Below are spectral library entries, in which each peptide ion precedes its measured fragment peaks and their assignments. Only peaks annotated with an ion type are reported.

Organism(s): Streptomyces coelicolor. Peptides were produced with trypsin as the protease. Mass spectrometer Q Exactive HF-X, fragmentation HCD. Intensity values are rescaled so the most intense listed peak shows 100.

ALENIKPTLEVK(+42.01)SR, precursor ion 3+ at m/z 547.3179
102.06 11% (imm. E)
126.09 27% (imm. K(ac)-NH3)
157.13 98% (a2+)
175.12 48% (y1+)
185.13 35% (b2+)
262.15 9% (y2+)
357.18 9% (int(LEN))
432.26 22% (y3+)
531.32 24% (y4+)
550.33 15% (y9++)
660.37 29% (y5+)
728.41 14% (y12++)
773.45 8% (y6+)
971.55 100% (y8+)
Reliability: confident, 99%

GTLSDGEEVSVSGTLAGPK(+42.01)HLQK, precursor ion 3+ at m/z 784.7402
110.07 22% (imm. H)
126.09 53% (imm. K(ac)-NH3)
129.10 26% (y1-H2O+)
131.08 23% (a2+)
141.07 17% (b2-H2O+)
147.11 24% (y1+)
159.08 36% (b2+)
244.16 43% (a3+)
254.15 87% (b3-H2O+)
272.16 17% (b3+)
316.11 16% (int(GEE))
359.19 16% (b4+)
431.14 17% (int(DGEE))
525.31 26% (y4+)
639.86 16% (y12++)
732.91 17% (y14++)
733.41 18% (y14++ isotope)
782.45 18% (y15++)
792.47 39% (y6+)
849.49 100% (y7+)
920.53 69% (y8+)
1033.62 21% (y9+)
1041.02 16% (y20++)
1041.53 23% (y20++ isotope)
1191.68 32% (y11+)
1278.71 58% (y12+)
1464.81 25% (y14+)
Reliability: confident, 99%

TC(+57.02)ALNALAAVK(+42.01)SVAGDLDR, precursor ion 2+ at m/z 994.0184
126.09 8% (imm. K(ac)-NH3)
175.12 40% (y1+)
185.13 5% (int(AL))
232.08 7% (int(C(+57.02)A))
234.09 5% (a2+)
262.09 28% (b2+)
290.14 6% (y2+)
299.17 14% (int(ALN))
315.11 4% (b3-H2O+)
333.12 71% (b3+)
345.16 9% (int(C(+57.02)AL))
370.21 10% (int(ALNA))
403.23 36% (y3+)
418.21 7% (a4+)
446.21 14% (b4+)
459.20 5% (int(C(+57.02)ALN))
543.22 17% (b5-NH3+)
560.25 7% (b5+)
575.28 28% (y5+)
613.27 13% (b6-H2O+)
614.26 24% (b6-NH3+)
631.29 29% (b6+)
646.32 35% (y6+)
726.36 7% (b7-H2O+)
727.35 12% (b7-NH3+)
744.37 8% (b7+)
745.38 18% (y7+)
797.40 6% (b8-H2O+)
798.38 9% (b8-NH3+)
815.40 9% (b8+)
832.42 54% (y8+)
869.42 7% (b9-NH3+)
886.45 6% (b9+)
1002.52 66% (y9+)
1101.59 52% (y10+)
1172.63 81% (y11+)
1243.66 100% (y12+)
1356.75 53% (y13+)
1427.78 26% (y14+)
1541.83 29% (y15+)
1654.90 6% (y16+)
1725.96 5% (y17+)
Reliability: confident, 99%

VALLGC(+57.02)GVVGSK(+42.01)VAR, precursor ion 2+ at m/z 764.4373
126.09 15% (imm. K(ac)-NH3)
133.04 4% (imm. C(cam))
143.12 24% (a2+)
171.11 52% (b2+)
175.12 15% (y1+)
185.13 5% (int(AL))
199.18 9% (int(LL-CO))
218.06 4% (int(GC(+57.02)))
227.17 5% (int(LL))
246.16 8% (y2+)
284.20 67% (b3+)
298.21 4% (int(ALL))
317.13 5% (int(C(+57.02)GV))
331.14 5% (int(LGC(+57.02)))
341.22 7% (int(K(+42.01)VA))
345.22 5% (y3+)
355.23 5% (int(ALLG))
369.29 6% (a4+)
374.15 5% (int(GC(+57.02)GV))
388.16 3% (int(LGC(+57.02)G))
397.28 4% (b4+)
515.33 6% (y4+)
602.36 7% (y5+)
659.38 54% (y6+)
671.36 3% (b7+)
758.45 60% (y7+)
770.42 4% (b8+)
857.52 13% (y8+)
914.54 45% (y9+)
1074.57 29% (y10+)
1131.59 100% (y11+)
1244.68 21% (y12+)
Reliability: confident, 99%

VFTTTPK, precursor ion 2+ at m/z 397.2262
120.08 100% (imm. F)
129.10 26% (y1-H2O+)
130.09 7% (y1-NH3+)
147.11 14% (y1+)
199.11 3% (int(TP))
219.15 63% (a2+)
226.15 13% (y2-H2O+)
244.17 86% (y2+)
247.14 10% (b2+)
249.12 4% (int(FT))
327.20 3% (y3-H2O+)
338.69 5% (y6-H2O++)
345.21 16% (y3+)
446.26 7% (y4+)
529.30 3% (y5-H2O+)
547.31 54% (y5+)
676.37 18% (y6-H2O+)
694.38 37% (y6+)
Reliability: confident, 99%